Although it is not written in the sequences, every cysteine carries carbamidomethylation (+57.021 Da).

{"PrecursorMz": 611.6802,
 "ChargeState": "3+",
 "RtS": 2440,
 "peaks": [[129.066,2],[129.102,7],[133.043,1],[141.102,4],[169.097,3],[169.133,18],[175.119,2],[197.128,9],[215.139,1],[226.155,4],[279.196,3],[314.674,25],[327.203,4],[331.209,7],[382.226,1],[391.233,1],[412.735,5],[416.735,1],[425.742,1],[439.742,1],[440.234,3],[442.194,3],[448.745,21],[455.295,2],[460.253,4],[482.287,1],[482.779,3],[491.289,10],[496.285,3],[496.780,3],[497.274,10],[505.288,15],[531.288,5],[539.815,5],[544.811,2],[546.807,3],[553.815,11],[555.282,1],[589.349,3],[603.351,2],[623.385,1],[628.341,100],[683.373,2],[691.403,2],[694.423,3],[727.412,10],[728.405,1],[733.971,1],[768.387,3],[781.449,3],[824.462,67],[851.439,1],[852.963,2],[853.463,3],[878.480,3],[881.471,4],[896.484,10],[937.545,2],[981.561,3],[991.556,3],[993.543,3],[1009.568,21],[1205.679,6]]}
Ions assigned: 175.119 -> y1, 331.209 -> y3, 460.253 -> y4, 531.288 -> y5, 628.341 -> y6, 314.674 -> y6++, 727.412 -> y7, 824.462 -> y8, 412.735 -> y8++, 937.545 -> y9, 852.963 -> y17++, 226.155 -> b2, 327.203 -> b3, 455.295 -> b4, 623.385 -> b6, 694.423 -> b7, 781.449 -> b8, 391.233 -> b8++, 896.484 -> b9, 448.745 -> b9++, 1009.568 -> b10, 505.288 -> b10++, 553.815 -> b11++, 1205.679 -> b12, 603.351 -> b12++, 382.226 -> b8-H2O++, 878.480 -> b9-H2O, 439.742 -> b9-H2O++, 440.234 -> b9-NH3++, 991.556 -> b10-H2O, 496.285 -> b10-H2O++, 544.811 -> b11-H2O++, 141.102 -> internal PA-CO, 169.097 -> internal PA, 169.133 -> internal PV-CO, 197.128 -> internal PV, 442.194 -> internal PAASD, 853.463 -> y17++ isotope
Sequences that fit:
  KPTKPAASDLPVPAEGVR, probability 99%
Theoretical neutral mass: 1832.0156 Da; Precursor error: +1.7 ppm; Bond coverage: 15 of 17; Source protein: Caldesmon (CALD1, Q05682); Protein positions: 693-710

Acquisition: Taxon: Homo sapiens. Conditions of this sample: strain: HCA2-hTert; material: primary fibroblasts; genotype: wild type; treatment: heavy SILAC labeling (13C6 Arg, 13C6 Lys); time: 4 days of labeling; medium: SILAC MEM with 15% dialyzed FBS; setting: confluent quiescent culture; fraction: 6. The fragments were produced by HCD.